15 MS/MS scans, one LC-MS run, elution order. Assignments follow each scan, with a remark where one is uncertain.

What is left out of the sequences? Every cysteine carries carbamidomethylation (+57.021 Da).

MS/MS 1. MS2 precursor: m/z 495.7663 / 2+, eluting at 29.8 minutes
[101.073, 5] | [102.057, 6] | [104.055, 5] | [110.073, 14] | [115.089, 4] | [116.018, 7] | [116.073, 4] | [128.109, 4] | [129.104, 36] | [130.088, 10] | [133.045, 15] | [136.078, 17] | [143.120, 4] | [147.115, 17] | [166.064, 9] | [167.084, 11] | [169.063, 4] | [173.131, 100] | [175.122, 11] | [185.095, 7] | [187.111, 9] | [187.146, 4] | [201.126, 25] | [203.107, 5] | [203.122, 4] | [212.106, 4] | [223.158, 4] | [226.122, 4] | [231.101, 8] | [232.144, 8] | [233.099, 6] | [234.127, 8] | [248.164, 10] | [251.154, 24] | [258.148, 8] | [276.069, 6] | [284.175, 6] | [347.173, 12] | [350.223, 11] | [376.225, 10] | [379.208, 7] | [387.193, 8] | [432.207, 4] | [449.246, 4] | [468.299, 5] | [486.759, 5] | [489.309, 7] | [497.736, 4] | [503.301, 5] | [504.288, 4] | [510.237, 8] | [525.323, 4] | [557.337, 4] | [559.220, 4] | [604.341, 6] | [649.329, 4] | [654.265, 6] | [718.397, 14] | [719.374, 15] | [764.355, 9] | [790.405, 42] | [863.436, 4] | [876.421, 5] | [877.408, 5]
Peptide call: no reliable match
Observed mass: 989.518 Da

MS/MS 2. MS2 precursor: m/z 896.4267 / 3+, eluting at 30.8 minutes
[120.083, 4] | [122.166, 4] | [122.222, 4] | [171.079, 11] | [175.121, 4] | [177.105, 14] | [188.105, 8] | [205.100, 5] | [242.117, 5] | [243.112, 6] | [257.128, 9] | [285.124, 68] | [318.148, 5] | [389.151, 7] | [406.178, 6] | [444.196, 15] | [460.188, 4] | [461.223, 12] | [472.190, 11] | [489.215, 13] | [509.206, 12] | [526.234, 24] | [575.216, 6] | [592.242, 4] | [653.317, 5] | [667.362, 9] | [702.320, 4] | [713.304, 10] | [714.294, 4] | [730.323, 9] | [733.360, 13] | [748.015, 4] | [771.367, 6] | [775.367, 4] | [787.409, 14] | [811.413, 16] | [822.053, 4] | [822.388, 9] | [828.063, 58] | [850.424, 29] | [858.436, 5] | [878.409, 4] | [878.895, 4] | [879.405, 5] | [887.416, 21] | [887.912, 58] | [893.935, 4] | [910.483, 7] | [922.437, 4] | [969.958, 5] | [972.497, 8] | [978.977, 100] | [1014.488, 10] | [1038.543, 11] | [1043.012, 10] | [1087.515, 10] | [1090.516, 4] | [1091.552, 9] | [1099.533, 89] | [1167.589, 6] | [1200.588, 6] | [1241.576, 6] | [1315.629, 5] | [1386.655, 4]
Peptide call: no reliable match
Observed mass: 2686.258 Da

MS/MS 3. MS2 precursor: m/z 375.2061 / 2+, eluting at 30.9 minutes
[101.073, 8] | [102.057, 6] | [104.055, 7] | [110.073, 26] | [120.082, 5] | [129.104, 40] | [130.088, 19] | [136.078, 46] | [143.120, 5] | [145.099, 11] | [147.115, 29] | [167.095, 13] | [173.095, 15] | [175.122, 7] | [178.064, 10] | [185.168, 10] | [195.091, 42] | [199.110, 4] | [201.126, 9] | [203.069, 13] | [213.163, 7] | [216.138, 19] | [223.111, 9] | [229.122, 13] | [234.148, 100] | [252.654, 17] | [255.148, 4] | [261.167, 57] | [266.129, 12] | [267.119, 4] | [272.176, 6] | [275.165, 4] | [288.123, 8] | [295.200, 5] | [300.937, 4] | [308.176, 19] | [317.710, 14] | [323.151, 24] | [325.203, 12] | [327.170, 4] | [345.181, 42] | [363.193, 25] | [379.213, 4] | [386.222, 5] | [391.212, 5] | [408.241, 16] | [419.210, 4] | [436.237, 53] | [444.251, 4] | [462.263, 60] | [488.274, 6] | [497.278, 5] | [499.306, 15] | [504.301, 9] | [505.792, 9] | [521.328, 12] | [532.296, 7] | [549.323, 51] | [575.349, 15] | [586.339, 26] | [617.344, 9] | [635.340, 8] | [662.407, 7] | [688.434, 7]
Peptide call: no confident match
Observed mass: 748.398 Da

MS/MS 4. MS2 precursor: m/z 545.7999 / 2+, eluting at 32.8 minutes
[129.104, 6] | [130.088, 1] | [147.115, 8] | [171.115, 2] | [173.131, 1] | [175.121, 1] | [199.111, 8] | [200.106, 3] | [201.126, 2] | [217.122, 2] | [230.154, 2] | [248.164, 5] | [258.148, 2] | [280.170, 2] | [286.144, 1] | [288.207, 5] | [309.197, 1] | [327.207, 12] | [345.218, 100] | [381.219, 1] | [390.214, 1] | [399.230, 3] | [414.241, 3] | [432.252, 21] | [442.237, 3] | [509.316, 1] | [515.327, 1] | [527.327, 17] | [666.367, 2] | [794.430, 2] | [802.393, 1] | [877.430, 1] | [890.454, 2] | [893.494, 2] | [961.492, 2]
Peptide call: not identified
Observed mass: 1089.585 Da

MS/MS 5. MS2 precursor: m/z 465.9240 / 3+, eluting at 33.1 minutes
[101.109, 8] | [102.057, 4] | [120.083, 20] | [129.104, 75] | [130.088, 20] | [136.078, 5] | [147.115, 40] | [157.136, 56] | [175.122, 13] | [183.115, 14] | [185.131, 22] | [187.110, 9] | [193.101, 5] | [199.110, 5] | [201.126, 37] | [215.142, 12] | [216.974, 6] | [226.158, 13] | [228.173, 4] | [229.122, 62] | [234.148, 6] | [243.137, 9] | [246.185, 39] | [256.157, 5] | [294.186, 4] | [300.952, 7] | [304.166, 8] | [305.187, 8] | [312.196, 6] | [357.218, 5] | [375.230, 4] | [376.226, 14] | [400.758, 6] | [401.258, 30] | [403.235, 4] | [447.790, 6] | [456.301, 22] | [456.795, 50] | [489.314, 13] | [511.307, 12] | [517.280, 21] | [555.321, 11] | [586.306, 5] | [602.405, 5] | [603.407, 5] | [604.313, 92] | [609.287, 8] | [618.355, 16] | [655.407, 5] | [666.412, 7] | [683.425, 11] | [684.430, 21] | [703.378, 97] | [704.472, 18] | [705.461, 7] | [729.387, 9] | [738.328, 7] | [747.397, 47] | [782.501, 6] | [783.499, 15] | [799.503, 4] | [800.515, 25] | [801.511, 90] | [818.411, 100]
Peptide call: no confident match
Observed mass: 1394.750 Da

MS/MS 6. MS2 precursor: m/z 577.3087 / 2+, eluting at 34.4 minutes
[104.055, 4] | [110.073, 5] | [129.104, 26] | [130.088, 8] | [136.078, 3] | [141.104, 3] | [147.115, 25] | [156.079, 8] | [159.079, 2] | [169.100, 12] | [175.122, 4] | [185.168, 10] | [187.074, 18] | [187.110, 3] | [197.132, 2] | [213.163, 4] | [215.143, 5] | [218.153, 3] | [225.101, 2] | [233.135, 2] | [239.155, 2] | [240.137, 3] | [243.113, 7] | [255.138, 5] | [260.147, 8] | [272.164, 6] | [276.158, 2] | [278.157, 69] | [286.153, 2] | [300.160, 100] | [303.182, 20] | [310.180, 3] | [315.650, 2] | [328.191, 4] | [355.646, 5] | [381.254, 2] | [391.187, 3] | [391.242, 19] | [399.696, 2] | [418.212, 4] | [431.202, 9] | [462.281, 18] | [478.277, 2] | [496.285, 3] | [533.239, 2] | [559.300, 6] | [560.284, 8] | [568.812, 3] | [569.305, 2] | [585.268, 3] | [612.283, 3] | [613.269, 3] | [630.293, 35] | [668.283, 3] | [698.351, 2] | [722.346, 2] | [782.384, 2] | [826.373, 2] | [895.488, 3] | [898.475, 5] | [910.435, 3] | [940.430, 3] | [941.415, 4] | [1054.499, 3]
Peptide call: unknown
Observed mass: 1152.603 Da

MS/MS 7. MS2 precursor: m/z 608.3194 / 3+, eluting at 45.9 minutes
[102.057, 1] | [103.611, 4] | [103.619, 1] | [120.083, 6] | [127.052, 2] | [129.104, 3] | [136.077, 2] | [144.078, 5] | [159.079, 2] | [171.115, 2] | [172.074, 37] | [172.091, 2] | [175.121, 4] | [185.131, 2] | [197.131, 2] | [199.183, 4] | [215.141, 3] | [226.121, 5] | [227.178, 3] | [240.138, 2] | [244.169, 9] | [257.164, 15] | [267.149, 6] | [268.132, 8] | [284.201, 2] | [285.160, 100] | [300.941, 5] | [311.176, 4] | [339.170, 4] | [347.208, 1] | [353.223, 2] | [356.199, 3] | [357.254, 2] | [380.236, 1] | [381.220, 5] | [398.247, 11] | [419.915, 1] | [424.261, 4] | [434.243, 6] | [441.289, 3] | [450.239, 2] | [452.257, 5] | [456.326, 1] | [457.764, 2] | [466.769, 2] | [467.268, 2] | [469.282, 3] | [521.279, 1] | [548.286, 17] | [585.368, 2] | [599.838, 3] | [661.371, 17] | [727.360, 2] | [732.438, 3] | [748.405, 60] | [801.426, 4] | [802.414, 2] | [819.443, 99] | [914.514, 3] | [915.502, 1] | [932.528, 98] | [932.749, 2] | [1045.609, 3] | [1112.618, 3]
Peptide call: unidentified
Observed mass: 1821.936 Da

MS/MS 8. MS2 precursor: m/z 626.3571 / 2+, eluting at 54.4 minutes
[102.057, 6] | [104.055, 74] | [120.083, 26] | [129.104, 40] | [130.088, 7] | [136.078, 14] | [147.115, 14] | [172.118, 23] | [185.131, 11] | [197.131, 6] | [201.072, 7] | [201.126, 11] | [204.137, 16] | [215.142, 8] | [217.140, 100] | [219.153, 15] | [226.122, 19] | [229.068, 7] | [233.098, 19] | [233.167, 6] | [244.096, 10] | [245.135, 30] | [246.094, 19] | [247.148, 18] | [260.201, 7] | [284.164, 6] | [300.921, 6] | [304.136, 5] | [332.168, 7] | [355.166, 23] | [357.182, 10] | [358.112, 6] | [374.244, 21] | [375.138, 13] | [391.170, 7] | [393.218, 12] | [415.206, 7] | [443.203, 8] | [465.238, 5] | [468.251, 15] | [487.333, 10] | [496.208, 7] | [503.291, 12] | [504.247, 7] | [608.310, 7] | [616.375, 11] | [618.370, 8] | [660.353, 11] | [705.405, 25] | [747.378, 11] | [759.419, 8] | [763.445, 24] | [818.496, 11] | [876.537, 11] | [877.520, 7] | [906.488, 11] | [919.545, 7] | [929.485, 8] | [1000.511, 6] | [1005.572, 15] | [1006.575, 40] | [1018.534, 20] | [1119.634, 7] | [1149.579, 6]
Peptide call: FVVFVLNGNSR [55%]
Observed mass: 1250.700 Da
Peak annotations: 120.083 (imm(F)), 219.153 (a2), 247.148 (b2), 415.206 (y4-H2O), 660.353 (y6), 759.419 (y7), 906.488 (y8)

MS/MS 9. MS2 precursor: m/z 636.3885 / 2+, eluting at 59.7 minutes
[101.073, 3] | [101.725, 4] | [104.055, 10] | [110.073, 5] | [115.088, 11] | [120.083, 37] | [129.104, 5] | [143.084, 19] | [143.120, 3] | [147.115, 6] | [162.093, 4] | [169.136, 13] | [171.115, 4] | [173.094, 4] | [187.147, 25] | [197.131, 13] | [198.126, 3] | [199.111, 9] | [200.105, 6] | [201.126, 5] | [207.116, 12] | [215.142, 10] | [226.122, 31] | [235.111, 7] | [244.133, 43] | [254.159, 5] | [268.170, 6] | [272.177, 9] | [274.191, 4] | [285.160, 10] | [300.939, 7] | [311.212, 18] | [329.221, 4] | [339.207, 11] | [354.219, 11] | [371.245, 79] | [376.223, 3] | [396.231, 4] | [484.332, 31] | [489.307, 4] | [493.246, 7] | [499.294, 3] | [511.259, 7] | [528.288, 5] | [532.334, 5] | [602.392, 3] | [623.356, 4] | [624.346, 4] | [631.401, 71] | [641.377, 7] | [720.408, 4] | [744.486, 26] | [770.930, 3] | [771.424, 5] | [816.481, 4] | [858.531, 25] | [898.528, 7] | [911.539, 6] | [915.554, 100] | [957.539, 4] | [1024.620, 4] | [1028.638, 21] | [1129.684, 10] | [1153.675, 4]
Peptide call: unassigned
Observed mass: 1270.762 Da

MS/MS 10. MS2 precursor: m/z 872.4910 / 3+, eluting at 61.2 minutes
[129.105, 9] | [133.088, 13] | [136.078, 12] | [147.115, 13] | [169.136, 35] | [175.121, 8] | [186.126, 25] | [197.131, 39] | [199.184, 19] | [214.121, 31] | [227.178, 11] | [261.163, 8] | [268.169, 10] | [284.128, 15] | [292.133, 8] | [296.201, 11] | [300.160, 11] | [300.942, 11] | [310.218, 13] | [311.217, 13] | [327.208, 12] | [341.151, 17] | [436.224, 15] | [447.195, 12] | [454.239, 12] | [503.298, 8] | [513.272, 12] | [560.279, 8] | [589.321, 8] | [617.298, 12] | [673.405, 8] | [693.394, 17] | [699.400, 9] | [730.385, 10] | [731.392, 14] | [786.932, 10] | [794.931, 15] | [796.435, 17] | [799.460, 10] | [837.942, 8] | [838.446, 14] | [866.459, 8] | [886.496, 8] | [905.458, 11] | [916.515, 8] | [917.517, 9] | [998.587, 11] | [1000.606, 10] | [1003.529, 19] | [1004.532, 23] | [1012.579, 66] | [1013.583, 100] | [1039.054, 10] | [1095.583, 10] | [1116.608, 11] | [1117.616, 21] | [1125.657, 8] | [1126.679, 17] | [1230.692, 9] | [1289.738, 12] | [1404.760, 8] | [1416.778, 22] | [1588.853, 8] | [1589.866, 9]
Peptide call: not identified
Observed mass: 2614.451 Da

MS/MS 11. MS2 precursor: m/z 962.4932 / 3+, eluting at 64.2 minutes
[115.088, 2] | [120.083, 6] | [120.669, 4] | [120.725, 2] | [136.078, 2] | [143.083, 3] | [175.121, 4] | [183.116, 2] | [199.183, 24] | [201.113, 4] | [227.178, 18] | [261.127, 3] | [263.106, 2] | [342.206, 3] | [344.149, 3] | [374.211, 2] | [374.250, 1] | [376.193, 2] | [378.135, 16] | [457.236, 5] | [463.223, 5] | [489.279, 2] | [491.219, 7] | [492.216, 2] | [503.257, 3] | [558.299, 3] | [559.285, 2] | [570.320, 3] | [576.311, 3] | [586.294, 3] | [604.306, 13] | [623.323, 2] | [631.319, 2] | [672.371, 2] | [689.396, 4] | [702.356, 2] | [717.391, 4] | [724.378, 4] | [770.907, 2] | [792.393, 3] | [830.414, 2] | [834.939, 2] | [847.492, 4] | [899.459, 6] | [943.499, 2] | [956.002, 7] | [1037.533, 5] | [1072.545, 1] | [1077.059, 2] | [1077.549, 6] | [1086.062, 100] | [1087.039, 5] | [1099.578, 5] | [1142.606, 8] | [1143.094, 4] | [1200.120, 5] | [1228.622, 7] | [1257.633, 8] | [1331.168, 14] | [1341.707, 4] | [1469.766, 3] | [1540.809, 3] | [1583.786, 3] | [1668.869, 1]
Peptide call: unassigned
Observed mass: 2884.458 Da

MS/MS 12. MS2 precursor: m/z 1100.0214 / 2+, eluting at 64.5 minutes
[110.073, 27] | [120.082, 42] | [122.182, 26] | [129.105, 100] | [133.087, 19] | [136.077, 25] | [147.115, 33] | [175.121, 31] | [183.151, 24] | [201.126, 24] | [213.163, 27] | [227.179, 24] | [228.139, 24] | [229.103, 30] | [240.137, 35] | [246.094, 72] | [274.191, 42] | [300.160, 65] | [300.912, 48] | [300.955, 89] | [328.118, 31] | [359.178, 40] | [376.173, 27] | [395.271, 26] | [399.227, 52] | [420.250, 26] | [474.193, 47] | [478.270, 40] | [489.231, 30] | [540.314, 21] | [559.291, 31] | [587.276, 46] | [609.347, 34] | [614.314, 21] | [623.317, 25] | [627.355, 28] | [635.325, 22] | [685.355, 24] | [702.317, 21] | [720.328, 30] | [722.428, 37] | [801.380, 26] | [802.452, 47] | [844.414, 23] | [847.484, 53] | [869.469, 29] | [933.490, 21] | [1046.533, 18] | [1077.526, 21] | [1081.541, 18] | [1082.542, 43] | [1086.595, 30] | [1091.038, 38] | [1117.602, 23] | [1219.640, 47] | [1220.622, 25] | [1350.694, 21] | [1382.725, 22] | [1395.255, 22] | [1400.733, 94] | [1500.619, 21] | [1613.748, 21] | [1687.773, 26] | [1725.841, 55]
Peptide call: no peptide assigned
Observed mass: 2198.028 Da

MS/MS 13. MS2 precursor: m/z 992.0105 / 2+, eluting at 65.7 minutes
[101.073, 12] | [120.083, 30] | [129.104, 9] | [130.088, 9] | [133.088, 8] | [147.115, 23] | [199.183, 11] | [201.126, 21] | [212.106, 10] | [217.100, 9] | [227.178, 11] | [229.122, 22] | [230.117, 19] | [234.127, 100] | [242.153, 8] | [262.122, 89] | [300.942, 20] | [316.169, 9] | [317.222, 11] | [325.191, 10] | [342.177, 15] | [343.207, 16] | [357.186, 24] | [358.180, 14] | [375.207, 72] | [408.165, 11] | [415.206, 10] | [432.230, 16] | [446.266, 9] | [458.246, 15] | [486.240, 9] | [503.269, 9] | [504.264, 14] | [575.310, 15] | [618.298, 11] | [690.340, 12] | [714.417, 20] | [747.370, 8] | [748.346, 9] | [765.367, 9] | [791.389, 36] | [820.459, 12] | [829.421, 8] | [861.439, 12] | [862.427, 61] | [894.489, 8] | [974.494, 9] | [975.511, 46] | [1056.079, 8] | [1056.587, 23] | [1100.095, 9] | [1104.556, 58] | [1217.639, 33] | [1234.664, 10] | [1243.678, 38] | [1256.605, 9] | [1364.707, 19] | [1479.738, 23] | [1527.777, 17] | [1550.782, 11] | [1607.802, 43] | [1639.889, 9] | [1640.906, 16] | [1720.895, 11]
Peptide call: none found
Observed mass: 1982.006 Da

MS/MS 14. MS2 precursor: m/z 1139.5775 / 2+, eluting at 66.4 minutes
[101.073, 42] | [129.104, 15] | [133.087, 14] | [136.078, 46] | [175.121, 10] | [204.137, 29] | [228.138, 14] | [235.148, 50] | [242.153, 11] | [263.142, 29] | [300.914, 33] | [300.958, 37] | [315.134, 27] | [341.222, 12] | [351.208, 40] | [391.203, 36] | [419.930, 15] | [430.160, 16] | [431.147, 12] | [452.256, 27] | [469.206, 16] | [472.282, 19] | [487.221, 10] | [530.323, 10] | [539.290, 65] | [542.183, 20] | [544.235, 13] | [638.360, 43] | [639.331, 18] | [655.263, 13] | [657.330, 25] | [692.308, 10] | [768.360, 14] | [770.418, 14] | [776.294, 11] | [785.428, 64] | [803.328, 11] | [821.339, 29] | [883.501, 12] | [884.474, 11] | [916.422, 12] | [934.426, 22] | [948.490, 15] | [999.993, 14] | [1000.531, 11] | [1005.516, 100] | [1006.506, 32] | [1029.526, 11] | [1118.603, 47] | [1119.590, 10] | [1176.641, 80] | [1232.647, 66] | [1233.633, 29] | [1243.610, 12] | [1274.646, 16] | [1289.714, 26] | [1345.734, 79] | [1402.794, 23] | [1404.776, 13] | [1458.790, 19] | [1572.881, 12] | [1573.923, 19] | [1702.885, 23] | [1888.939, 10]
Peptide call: unidentified
Observed mass: 2277.140 Da

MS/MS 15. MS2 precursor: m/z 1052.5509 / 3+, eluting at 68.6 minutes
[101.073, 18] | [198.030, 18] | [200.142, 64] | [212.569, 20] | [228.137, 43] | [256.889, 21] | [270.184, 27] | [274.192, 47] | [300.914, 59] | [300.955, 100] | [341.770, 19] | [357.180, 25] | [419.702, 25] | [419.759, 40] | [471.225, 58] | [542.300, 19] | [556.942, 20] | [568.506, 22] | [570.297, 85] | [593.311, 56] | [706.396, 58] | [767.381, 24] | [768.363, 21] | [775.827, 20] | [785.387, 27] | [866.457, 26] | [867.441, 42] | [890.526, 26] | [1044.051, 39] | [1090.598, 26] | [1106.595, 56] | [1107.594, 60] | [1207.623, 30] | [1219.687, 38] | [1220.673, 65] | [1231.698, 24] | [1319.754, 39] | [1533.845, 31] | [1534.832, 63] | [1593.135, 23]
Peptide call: not identified
Observed mass: 3154.631 Da

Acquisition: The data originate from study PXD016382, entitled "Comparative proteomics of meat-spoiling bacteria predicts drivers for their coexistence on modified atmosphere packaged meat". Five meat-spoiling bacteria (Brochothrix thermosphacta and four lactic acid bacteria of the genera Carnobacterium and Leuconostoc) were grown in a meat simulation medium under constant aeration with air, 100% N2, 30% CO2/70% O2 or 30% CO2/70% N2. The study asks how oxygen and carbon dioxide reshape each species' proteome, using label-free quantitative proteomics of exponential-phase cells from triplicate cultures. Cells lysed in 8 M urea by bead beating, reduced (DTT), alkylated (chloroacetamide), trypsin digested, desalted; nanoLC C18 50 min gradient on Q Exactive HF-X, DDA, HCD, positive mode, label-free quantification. Recorded for this sample: material: bacterial cells; medium: meat simulation medium; time: exponential growth phase. The protease used was trypsin. Mass spectrometer: Q Exactive HF-X. Fragmentation method: HCD.